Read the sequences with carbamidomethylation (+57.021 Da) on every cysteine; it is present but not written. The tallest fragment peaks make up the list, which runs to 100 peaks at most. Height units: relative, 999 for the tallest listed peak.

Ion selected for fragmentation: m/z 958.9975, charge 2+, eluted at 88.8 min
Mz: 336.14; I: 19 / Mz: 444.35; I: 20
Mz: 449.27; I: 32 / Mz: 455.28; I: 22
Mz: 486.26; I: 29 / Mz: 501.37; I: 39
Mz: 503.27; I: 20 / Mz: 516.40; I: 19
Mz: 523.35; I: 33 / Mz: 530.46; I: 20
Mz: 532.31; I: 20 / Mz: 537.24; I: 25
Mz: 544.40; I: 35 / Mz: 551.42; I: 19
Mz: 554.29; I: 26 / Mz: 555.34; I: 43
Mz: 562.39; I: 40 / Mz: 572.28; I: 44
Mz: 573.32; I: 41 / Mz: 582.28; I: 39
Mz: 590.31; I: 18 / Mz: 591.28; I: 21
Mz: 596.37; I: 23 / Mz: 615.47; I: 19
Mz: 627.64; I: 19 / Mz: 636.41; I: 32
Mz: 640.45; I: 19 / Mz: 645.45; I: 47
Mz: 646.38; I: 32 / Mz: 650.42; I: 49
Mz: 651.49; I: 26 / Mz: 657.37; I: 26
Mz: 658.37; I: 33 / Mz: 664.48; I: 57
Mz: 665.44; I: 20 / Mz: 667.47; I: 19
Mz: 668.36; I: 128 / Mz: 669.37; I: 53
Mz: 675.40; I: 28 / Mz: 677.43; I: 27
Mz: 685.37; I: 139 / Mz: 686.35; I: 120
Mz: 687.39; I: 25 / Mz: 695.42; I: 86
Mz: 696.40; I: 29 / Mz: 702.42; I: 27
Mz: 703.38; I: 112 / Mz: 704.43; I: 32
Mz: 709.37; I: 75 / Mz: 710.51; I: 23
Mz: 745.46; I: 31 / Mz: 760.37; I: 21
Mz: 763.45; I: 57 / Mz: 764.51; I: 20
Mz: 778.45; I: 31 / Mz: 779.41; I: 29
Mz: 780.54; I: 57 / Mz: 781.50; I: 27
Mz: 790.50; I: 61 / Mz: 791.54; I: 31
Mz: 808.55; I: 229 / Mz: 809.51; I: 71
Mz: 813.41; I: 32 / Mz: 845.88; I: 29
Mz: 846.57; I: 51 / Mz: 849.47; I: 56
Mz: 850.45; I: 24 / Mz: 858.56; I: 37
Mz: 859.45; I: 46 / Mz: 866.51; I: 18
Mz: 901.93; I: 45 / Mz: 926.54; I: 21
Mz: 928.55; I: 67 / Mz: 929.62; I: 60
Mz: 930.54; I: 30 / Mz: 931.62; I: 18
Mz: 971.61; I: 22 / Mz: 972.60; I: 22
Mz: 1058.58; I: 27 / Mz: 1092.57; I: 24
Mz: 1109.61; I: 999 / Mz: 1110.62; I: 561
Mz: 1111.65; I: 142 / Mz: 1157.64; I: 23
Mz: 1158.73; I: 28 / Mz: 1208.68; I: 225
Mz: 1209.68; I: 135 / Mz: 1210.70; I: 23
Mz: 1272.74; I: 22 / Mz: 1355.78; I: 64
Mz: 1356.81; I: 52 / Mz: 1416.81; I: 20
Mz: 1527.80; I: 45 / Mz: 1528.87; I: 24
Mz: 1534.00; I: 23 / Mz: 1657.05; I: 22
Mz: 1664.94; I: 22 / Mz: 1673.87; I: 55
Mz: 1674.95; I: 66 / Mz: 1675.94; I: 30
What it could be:
  ILYGDFVYPANYGSIPK | 99%
Precursor mass error: +4.4 ppm; Share of listed intensity explained: 54%; Protein match: Inorganic pyrophosphatase (ppa, Q5ZZT5); Protein's organism: Mesomycoplasma hyopneumoniae; Residues the ladder does not order: I1-Y3, G4-D5, S14-K17
Matched peaks:
| m/z | ion |
|---|---|
| 444.35 | y4 |
| 501.37 | y5 |
| 664.48 | y6 |
| 778.45 | y7 |
| 849.47 | y8 |
| 1109.61 | y10 |
| 555.34 | y10^2+ |
| 1208.68 | y11 |
| 1355.78 | y12 |
| 1527.80 | y14 |
| 562.39 | b5 |
| 709.37 | b6 |
| 808.55 | b7 |
| 971.61 | b8 |
| 1416.81 | b12 |
| 928.55 | y9-H2O |
| 1092.57 | y10-NH3 |
| 544.40 | b5-H2O |
| 790.50 | b7-H2O |
| 780.54 | a7 |
| 665.44 | y6 M+1 |
| 710.51 | b6 M+1 |
| 791.54 | b7-H2O M+1 |
| 809.51 | b7 M+1 |
| 850.45 | y8 M+1 |
| 1110.62 | y10 M+1 |
| 1209.68 | y11 M+1 |
| 1356.81 | y12 M+1 |
| 1528.87 | y14 M+1 |

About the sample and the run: Species in the dataset: Mesomycoplasma hyopneumoniae 232 and Mycoplasma feriruminatoris. Conditions of this sample: strain: 232; material: cells; medium: Hayflick medium without glucose with 0.5% sodium pyruvate; time: 48 h growth. Digestion: trypsin. Instrument = LTQ Orbitrap Velos; fragmentation = CID. Fragment tolerance: 0.5 m/z.